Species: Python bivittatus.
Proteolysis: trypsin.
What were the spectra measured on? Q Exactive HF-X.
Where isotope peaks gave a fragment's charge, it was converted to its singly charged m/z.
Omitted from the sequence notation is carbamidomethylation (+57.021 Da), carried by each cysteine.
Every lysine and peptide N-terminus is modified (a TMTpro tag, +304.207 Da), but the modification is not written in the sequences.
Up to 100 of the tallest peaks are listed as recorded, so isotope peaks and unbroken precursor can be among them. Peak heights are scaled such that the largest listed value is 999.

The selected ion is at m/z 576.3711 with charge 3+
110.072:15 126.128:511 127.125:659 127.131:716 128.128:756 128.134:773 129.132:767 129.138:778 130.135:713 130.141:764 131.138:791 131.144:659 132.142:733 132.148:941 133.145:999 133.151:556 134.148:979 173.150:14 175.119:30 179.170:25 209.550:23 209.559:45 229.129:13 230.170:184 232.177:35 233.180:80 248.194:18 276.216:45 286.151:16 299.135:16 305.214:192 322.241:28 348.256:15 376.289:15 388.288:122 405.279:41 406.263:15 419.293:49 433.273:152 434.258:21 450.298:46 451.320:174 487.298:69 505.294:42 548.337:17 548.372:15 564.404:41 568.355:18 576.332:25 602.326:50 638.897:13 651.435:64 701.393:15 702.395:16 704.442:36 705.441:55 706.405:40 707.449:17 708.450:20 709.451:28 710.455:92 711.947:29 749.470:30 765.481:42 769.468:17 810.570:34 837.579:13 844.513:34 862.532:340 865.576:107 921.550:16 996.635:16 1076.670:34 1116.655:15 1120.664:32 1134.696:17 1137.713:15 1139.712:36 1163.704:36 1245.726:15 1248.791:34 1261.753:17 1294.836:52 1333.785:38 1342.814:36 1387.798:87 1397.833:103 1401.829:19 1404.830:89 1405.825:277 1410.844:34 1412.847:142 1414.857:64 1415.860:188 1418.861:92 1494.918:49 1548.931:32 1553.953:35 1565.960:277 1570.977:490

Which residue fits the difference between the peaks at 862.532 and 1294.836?
The gap amounts to 432.304; the matching residue is lysine (K) with a TMTpro tag at residue mass 432.302.

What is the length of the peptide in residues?
Residues: 7.

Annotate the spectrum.
reporter = 126.128, reporter = 127.125, reporter = 127.131, reporter = 128.128, reporter = 128.134, reporter = 129.132, reporter = 129.138, reporter = 130.135, reporter = 130.141, reporter = 131.138, reporter = 131.144, reporter = 132.142, reporter = 132.148, reporter = 133.145, reporter = 133.151, reporter = 134.148, internal PNS = 299.135, cleaved tag = 305.214, a1 = 405.279, b1 = 433.273, y1 = 451.320, y2 = 564.404, b6^2 = 638.897, y3 = 651.435, y4 = 765.481, a2 = 837.579, y5 = 862.532, b2 = 865.576, b4 = 1076.670, b5 = 1163.704, y6 = 1294.836

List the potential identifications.
QKPNSLK
ID confidence: high, 99%

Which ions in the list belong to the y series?
y1, y2, y3, y4, y5 and y6.

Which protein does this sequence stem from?
Nebulin-related-anchoring protein (NRAP, A0A9F2R2M4), residues 859 to 865.

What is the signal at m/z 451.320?
m/z 451.320 is labelled y1, which refers to the last residue (K), charge 1+.

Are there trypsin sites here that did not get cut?
Missed sites: 0.